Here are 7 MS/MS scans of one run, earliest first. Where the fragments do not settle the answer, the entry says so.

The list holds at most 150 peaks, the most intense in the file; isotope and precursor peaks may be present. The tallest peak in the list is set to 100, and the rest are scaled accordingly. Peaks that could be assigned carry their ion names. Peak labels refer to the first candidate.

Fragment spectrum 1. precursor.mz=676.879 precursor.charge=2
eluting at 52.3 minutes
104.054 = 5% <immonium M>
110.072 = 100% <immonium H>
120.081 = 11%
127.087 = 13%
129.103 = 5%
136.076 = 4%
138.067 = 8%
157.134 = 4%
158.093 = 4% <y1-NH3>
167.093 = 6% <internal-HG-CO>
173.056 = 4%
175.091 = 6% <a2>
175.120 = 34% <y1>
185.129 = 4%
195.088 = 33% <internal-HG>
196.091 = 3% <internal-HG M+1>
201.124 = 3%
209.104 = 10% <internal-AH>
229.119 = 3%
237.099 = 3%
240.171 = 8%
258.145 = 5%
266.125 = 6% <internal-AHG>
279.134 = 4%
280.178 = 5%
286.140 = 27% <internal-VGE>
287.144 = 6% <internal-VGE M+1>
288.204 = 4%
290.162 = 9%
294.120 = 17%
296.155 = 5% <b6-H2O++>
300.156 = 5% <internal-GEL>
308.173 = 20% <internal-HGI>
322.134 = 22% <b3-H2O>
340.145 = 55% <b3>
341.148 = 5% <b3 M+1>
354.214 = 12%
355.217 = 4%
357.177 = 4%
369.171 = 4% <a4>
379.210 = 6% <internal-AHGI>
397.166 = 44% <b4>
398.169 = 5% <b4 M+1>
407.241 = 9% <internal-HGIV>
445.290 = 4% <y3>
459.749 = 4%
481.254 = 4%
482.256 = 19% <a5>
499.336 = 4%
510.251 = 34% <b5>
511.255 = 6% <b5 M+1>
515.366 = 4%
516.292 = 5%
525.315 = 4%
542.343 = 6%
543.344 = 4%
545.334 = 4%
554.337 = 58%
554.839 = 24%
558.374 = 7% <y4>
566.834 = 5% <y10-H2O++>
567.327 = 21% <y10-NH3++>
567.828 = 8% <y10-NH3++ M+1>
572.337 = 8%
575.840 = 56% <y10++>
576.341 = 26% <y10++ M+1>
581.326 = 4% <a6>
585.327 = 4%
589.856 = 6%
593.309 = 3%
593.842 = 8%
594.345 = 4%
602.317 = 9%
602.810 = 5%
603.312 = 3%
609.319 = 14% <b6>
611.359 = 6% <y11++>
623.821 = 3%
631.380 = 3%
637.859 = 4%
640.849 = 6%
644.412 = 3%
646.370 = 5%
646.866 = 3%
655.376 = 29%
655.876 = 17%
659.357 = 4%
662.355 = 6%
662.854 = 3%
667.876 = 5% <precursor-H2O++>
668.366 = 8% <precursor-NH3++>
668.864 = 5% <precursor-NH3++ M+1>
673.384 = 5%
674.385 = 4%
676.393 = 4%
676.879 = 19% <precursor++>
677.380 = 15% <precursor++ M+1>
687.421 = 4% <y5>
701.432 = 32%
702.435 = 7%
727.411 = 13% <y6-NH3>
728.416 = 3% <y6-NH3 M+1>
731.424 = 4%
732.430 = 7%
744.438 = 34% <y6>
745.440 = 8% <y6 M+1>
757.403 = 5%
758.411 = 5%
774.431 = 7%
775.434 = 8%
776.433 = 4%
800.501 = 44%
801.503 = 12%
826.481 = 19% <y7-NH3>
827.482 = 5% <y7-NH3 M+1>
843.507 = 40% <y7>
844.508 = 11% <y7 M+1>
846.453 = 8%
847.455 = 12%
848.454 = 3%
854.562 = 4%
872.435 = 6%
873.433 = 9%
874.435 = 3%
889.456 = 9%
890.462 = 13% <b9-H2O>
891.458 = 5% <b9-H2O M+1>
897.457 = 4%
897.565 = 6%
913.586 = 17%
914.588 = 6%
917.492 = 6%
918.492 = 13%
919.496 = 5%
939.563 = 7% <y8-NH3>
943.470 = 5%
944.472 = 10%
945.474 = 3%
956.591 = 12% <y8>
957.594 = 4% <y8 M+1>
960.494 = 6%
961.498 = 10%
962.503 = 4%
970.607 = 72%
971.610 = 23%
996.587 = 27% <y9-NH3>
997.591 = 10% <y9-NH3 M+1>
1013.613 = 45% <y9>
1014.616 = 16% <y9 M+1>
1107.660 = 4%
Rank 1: MAHGIVGELVK(+43.01)R, probability 80%
Neutral mass: 1351.743 Da

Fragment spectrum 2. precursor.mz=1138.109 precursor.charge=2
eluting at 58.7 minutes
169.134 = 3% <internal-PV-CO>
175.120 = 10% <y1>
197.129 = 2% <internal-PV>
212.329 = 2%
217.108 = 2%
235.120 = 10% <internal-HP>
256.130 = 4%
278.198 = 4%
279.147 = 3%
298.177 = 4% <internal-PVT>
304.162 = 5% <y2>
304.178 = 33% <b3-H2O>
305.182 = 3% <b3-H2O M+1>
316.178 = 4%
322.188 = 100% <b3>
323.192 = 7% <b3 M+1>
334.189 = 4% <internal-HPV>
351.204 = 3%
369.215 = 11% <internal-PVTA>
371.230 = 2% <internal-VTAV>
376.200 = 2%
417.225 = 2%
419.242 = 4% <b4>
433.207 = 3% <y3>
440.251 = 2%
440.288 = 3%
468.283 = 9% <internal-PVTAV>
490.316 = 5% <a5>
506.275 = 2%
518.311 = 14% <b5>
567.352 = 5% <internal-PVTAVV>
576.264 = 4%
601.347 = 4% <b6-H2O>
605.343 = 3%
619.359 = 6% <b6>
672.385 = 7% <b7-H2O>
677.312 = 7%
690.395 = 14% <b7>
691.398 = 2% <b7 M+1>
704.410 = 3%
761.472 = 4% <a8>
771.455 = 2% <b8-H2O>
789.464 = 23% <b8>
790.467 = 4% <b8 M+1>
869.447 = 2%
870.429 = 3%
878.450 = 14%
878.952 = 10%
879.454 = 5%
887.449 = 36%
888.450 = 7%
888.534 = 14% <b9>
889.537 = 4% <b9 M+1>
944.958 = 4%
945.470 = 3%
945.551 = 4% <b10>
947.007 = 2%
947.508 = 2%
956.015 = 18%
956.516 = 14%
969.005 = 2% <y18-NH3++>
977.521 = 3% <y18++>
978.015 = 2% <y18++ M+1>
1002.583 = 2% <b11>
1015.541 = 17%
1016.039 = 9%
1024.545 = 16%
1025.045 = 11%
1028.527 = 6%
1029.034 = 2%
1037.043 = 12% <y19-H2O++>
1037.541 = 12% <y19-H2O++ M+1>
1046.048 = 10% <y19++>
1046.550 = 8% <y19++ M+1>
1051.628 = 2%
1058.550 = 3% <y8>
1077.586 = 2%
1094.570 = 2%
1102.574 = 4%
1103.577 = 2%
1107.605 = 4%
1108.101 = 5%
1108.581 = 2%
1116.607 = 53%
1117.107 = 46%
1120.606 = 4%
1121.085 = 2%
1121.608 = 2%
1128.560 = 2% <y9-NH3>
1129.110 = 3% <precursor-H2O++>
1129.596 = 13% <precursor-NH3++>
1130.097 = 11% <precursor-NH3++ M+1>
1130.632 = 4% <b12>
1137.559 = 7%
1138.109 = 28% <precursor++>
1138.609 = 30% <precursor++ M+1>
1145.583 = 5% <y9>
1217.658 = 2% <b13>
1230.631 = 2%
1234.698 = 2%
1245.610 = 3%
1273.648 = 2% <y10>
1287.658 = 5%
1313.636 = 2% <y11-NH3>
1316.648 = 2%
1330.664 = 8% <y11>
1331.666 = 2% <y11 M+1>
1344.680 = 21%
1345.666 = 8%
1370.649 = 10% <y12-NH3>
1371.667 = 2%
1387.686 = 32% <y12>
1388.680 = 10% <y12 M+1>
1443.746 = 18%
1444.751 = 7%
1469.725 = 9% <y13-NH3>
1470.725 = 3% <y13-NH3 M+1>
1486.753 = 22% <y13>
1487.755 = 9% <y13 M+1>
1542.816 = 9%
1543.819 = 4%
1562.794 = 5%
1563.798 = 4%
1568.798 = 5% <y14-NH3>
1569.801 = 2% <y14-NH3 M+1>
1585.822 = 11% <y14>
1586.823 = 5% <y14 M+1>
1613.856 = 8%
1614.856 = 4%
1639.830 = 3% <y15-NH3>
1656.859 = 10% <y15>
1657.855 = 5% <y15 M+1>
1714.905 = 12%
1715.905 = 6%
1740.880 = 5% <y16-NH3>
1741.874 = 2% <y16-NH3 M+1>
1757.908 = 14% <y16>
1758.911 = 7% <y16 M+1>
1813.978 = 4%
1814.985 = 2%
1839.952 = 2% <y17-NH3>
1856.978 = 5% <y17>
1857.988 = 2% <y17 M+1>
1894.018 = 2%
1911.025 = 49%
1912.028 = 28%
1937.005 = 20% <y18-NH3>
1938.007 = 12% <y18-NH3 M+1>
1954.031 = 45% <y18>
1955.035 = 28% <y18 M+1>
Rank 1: AIHPVTAVVGGQSK(+57.02)PLTEEER, probability 35% / AIHPVTAVVGGQSKPLTE(+57.02)EER, probability 35%
The peaks do not settle the modification site.
Neutral mass: 2274.203 Da

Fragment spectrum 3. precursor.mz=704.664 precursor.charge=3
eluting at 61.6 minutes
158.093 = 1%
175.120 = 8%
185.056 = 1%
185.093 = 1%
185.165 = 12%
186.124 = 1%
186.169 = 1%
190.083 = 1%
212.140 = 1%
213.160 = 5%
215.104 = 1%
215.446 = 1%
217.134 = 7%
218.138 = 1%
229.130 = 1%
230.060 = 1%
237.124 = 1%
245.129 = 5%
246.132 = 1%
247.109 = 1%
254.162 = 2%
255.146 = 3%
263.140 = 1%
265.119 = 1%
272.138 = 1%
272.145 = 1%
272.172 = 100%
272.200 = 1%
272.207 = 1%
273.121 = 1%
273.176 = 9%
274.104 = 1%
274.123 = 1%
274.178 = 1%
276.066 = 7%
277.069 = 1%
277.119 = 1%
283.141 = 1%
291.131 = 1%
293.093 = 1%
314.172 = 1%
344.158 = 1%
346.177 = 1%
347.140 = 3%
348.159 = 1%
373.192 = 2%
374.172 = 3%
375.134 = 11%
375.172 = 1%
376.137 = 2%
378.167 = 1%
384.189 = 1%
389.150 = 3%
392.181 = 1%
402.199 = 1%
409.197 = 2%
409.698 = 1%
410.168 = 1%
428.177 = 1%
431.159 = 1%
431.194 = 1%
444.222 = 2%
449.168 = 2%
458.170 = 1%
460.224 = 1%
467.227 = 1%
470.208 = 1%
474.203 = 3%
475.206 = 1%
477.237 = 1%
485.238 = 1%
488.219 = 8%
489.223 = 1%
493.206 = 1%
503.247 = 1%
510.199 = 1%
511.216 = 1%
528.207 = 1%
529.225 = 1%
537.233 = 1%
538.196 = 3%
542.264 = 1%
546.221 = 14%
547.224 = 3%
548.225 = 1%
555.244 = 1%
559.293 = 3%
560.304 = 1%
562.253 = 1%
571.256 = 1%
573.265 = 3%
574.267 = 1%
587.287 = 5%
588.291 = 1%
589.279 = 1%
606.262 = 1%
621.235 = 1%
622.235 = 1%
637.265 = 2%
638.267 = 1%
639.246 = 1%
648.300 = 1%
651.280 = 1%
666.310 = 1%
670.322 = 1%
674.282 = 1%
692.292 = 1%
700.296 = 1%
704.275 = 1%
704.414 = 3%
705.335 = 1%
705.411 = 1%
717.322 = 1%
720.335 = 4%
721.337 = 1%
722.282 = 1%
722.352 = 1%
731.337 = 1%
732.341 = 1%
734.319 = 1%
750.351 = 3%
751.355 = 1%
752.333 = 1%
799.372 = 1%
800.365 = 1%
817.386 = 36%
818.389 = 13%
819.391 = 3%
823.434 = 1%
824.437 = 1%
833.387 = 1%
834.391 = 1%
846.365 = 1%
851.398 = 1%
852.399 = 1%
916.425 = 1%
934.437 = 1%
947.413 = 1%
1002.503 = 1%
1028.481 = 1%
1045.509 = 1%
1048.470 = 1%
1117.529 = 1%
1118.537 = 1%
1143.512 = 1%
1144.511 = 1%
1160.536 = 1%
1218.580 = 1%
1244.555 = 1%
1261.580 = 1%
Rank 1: unassigned
Neutral mass: 2110.970 Da

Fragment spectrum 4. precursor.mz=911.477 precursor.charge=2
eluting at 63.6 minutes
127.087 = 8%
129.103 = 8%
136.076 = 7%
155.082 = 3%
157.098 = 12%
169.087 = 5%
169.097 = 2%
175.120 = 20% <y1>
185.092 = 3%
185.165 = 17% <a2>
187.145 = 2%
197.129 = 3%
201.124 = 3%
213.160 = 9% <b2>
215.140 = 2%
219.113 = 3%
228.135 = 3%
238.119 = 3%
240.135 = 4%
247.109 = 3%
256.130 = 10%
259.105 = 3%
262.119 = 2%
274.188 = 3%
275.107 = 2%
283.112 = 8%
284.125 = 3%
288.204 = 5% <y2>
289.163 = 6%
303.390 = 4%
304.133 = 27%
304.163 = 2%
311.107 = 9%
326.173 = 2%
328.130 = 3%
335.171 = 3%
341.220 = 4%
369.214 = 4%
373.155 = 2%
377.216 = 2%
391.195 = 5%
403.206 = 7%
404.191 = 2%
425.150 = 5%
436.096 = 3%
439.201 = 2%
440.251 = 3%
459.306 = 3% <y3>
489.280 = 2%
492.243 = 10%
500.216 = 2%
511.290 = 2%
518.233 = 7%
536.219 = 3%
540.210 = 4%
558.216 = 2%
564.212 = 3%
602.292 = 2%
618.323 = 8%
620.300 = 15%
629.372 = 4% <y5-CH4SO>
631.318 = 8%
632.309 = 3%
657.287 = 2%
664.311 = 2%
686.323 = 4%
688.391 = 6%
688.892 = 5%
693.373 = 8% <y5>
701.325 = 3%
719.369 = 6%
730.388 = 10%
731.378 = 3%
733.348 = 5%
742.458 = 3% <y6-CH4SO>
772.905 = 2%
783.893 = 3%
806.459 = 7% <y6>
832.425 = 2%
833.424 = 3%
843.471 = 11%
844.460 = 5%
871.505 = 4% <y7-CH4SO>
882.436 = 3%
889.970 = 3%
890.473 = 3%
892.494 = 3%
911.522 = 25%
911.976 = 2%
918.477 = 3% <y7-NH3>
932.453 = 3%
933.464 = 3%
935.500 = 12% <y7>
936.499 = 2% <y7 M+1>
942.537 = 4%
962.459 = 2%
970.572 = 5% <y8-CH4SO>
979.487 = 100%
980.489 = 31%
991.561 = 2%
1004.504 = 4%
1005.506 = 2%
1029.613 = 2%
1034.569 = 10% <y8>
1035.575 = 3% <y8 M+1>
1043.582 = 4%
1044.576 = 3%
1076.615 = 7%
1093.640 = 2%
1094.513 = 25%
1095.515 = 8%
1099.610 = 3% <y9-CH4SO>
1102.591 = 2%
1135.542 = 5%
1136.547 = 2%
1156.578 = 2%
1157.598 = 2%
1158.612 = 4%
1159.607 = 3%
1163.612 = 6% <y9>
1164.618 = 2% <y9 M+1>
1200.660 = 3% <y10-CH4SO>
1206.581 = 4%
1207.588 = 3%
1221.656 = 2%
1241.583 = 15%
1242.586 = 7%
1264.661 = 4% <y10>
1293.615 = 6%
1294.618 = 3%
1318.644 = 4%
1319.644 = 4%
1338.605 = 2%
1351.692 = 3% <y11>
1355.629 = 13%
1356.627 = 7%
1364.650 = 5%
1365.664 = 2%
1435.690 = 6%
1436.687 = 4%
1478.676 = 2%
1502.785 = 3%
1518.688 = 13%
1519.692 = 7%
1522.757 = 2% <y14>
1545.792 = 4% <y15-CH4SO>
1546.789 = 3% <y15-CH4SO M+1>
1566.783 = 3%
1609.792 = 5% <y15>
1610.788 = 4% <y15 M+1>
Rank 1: IVSGGGSTEVELSM(+15.99)K(+43.01)LR, probability 90%
Explained intensity: 17% | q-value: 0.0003 | Neutral mass: 1820.939 Da

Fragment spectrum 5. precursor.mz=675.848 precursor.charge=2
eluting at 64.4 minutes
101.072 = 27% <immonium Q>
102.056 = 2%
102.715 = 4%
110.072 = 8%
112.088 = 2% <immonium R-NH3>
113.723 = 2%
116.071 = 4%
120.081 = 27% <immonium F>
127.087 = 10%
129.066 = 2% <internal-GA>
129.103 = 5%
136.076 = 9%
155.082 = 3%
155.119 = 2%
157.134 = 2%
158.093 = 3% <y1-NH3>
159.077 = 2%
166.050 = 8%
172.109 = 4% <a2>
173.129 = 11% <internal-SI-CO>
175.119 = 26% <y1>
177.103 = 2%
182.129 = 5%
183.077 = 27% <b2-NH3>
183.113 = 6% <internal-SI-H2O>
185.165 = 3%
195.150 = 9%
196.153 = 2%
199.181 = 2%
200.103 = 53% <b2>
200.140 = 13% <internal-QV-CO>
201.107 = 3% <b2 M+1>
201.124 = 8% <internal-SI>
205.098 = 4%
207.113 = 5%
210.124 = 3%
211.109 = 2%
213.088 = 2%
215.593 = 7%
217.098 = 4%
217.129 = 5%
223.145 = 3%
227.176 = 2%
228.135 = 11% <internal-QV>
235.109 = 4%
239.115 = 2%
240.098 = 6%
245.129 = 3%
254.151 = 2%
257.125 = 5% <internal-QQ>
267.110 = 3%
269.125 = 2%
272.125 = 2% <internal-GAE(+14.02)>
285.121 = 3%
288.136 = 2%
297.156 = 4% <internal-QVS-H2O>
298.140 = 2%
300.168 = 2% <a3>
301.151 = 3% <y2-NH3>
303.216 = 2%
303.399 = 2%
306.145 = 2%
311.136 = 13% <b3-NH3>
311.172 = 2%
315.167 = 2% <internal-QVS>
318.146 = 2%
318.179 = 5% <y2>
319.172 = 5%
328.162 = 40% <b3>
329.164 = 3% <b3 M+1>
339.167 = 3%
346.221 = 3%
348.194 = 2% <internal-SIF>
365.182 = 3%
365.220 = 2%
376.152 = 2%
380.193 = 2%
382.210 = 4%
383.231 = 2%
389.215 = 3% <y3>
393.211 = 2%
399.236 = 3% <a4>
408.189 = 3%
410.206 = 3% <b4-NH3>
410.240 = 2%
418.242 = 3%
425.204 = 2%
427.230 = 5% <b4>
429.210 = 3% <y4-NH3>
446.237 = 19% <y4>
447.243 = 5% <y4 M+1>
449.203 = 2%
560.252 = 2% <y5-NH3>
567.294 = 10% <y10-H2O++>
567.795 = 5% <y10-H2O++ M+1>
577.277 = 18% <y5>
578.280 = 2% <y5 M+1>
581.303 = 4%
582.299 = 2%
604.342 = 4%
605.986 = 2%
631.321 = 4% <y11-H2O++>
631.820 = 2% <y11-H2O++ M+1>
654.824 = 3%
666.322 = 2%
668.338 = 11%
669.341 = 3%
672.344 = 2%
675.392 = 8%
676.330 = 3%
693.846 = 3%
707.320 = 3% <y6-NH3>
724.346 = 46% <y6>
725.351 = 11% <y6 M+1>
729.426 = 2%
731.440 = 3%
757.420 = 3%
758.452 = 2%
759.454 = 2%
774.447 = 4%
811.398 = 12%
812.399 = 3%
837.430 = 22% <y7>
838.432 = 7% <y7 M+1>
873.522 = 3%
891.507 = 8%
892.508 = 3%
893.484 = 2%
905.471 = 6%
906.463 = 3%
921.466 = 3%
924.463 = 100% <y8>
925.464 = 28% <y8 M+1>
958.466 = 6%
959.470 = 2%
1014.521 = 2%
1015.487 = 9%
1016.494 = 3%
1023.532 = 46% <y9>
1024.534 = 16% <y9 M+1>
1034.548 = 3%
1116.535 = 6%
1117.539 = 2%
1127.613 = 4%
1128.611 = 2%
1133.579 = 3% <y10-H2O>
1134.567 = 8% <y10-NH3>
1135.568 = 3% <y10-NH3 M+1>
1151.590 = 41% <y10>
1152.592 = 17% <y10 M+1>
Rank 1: AQQVSIFMGAE(+14.02)R, probability 90%
Explained intensity: 68% | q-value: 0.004 | Neutral mass: 1349.681 Da

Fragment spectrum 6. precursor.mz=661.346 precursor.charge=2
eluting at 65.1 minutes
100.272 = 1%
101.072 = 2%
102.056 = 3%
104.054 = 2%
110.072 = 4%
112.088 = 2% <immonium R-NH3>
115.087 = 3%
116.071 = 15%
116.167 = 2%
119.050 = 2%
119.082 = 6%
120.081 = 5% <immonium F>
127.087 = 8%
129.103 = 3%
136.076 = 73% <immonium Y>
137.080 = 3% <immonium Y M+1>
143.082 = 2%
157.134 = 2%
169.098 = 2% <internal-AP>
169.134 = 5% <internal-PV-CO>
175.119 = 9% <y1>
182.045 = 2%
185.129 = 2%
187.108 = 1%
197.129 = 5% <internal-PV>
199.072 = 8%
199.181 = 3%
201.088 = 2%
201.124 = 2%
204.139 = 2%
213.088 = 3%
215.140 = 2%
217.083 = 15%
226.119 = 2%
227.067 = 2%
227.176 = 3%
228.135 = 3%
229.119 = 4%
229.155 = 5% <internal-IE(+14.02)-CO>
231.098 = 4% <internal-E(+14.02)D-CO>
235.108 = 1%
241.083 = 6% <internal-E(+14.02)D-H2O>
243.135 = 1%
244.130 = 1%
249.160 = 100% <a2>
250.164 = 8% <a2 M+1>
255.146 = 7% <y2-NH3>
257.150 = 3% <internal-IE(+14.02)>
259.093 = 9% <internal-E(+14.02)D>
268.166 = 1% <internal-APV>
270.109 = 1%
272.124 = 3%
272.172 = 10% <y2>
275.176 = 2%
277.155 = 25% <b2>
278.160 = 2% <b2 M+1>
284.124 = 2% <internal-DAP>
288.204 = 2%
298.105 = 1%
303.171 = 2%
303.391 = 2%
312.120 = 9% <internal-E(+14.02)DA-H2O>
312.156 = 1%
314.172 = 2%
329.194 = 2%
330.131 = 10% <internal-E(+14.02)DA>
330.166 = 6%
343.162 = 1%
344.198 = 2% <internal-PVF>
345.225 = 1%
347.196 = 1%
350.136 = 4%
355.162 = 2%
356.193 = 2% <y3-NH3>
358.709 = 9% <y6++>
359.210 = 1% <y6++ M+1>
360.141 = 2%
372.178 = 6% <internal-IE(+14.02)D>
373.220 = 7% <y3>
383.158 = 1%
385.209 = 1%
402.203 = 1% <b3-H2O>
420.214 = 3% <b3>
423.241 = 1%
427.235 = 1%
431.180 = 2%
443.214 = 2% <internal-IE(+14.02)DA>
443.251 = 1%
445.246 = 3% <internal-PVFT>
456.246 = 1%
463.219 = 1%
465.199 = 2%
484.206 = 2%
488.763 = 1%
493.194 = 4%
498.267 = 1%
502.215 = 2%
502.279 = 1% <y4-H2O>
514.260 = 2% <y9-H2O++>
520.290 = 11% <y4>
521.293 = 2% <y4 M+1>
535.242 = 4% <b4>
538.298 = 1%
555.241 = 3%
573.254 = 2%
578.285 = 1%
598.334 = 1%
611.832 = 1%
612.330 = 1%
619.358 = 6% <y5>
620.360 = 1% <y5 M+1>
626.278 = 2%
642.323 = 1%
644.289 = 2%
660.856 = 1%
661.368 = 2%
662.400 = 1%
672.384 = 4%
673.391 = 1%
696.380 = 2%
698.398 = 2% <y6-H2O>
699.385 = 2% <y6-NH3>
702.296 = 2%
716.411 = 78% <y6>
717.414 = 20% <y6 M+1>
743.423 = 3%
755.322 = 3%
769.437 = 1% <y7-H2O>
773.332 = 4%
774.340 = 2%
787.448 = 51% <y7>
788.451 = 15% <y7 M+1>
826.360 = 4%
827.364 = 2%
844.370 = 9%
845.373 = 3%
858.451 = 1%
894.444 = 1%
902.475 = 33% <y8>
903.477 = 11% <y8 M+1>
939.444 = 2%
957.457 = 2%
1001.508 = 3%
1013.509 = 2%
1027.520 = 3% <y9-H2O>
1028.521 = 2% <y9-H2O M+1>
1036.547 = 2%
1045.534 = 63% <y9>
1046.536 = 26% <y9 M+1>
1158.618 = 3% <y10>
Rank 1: YIE(+14.02)DAPVFTPR, probability 90%
Explained intensity: 73% | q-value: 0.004 | Neutral mass: 1320.677 Da

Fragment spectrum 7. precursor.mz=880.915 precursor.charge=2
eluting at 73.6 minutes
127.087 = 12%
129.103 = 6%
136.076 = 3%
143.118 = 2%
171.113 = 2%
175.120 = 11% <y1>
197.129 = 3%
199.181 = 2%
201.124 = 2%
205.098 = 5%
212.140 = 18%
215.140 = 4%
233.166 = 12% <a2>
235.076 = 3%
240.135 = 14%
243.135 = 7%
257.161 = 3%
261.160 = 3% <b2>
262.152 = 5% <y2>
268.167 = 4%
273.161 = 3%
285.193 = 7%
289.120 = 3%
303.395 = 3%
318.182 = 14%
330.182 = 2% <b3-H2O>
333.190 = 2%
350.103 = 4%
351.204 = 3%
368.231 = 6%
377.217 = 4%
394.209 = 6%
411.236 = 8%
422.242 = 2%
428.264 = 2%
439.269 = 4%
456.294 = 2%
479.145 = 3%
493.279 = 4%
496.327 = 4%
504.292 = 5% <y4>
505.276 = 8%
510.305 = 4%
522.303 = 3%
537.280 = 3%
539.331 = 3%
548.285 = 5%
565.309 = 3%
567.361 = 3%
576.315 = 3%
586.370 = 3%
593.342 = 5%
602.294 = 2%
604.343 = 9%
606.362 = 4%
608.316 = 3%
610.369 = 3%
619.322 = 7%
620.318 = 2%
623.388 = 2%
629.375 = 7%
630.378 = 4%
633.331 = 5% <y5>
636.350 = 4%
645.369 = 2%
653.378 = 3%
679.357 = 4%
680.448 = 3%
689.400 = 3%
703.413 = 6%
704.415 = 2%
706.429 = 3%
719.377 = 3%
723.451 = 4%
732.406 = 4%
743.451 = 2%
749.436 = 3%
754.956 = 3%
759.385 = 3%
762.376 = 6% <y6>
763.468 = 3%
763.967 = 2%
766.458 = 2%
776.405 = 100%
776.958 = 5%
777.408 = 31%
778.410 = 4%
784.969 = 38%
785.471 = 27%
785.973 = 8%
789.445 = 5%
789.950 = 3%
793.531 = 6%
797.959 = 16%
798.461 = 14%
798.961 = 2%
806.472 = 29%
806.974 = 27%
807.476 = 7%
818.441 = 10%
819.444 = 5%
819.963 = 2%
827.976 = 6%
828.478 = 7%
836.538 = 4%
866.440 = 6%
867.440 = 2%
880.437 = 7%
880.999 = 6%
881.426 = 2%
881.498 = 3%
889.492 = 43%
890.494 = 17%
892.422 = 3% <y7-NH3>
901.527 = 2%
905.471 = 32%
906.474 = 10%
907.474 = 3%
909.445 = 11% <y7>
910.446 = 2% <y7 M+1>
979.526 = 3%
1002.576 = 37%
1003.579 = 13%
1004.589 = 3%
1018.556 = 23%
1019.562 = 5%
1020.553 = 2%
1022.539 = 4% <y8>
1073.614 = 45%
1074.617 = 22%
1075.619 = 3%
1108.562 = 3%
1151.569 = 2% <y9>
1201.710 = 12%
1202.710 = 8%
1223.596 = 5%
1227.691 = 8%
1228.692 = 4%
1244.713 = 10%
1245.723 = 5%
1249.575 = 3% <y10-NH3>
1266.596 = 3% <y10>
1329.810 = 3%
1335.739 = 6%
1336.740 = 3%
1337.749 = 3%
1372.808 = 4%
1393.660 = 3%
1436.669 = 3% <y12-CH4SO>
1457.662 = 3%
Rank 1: FISM(+15.99)DELFEEAK(+43.01)SR, probability 40%
Neutral mass: 1759.815 Da

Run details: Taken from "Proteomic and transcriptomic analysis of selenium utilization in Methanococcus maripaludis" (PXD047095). Sample: Methanococcus maripaludis. Experimental condition: strain: JJ (DSM 2067); genome: CP026606; material: cells; medium: McSe medium. Digest: trypsin. Tandem mass spectra were obtained on Q Exactive by means of HCD fragmentation.